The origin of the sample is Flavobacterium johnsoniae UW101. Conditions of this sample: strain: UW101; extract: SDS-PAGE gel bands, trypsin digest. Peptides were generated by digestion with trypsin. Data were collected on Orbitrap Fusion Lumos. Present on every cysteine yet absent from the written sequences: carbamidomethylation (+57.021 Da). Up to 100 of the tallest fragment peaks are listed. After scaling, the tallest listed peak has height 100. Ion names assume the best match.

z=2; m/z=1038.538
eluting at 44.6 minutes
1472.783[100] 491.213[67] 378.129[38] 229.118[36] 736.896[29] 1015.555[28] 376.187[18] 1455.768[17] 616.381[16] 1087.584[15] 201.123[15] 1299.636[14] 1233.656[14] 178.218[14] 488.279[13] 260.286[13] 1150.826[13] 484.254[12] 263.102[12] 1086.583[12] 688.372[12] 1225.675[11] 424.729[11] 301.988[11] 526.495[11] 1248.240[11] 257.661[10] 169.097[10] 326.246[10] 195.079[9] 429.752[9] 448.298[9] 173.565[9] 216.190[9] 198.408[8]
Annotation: 488.279 is y4, 616.381 is y5, 1015.555 is y9, 1086.583 is y10, 1233.656 is y11, 688.372 is y13²⁺, 1472.783 is y14, 736.896 is y14²⁺, 229.118 is b2, 376.187 is b3, 491.213 is b4, 1455.768 is y14-NH3, 201.123 is a2, 169.097 is PA internal, 263.102 is DF internal, 378.129 is DFD internal, 1087.584 is y10 13C
Putative peptide: IDFDIPAAFAAEAQKNQVK (confidence 99%)
Mods: none | Monoisotopic mass: 2075.0688 Da | Intensity explained: 70% | Backbone bonds with an ion: 10 of 18 | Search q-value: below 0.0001 | Protein: NAD(P)-binding domain-containing protein (Fjoh_3938, A5FCX2) | Protein positions: 86-104 | Protein's organism: Flavobacterium johnsoniae | Neutral mass: 2075.061 Da